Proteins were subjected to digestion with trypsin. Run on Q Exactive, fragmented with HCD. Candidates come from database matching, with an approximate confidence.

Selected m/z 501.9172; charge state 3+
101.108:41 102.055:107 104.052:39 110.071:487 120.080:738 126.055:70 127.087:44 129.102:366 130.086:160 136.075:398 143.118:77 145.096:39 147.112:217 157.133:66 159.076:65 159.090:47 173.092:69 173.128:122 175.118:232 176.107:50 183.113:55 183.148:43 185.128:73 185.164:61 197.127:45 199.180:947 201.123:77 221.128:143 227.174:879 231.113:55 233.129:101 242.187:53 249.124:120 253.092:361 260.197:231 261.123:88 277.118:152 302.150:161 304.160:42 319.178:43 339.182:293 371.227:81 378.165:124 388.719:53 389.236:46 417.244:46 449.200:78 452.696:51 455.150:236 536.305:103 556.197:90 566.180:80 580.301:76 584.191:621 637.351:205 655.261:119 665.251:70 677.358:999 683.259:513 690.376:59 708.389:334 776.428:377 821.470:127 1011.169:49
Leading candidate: HDSDEVLATFELK
Certainty: 0.50
Runners-up: HDSDEVIATFELK (0.50)
Leucine and isoleucine cannot be told apart here.
Neutral mass: 1502.730 Da
Ions assigned for the first candidate: immonium K at 101.108, immonium E at 102.055, immonium H at 110.071, immonium F at 120.080, y1-H2O+ at 129.102, y1-NH3+ at 130.086, y1+ at 147.112, y2-H2O+ at 242.187, b2+ at 253.092, y2+ at 260.197, y5++ at 319.178, y3-H2O+ at 371.227, TFE internal at 378.165, y3+ at 389.236, ATFE internal at 449.200, b4+ at 455.150, y4+ at 536.305, a5+ at 556.197, b5-H2O+ at 566.180, b5+ at 584.191, y5+ at 637.351, a6+ at 655.261, b6-H2O+ at 665.251, b6+ at 683.259, y6-H2O+ at 690.376, y6+ at 708.389, y7+ at 821.470